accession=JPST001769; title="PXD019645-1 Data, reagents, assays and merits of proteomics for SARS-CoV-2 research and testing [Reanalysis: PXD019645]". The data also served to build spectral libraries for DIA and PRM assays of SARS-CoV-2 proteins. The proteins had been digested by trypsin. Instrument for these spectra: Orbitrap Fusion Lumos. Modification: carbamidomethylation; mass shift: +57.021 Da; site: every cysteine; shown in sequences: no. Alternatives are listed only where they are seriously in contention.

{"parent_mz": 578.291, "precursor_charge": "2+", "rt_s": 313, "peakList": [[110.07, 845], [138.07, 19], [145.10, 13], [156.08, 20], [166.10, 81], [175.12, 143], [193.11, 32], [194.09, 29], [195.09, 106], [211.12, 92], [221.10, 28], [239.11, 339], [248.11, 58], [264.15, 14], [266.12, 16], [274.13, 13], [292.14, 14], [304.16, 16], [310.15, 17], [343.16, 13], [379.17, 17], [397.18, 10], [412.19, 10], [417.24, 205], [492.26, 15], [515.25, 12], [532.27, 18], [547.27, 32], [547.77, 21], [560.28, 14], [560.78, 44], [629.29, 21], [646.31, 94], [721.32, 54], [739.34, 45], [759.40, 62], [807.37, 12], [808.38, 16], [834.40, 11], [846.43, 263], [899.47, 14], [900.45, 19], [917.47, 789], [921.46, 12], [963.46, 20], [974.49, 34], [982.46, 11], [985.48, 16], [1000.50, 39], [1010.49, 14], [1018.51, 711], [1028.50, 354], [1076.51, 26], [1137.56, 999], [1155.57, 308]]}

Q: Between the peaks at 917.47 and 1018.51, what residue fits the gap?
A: A gap of 101.04 fits threonine (T), residue mass 101.05.

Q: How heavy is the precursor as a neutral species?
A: Neutral mass: 1154.567 Da; formula: (m/z − 1.00728) × 2.

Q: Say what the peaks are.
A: 110.07: imm(H), 917.47: y(8)+, 1018.51: y(9)+, 239.11: b(2)+, 1155.57: precursor+, 846.43: y(7)+, 417.24: y(3)+, 175.12: y(1)+, 646.31: y(5)+, 211.12: a(2)+, 759.40: y(6)+, 721.32: b(7)-H2O+, 739.34: b(7)+, 1000.50: y(9)-H2O+, 221.10: b(2)-H2O+, 629.29: y(5)-NH3+, 963.46: b(9)-H2O+, 900.45: y(8)-NH3+, 532.27: y(4)+, 379.17: b(4)-H2O+, 310.15: b(3)+, 304.16: y(2)+, 492.26: b(5)-H2O+, 292.14: b(3)-H2O+, 343.16: IND internal, 515.25: y(4)-NH3+, 834.40: b(8)-H2O+, 397.18: b(4)+

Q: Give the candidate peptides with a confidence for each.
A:
1. HTASINDLER | 99%

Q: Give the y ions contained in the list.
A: y1, y2, y3, y4, y5, y6, y7, y8 and y9.

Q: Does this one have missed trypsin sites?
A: No site was missed.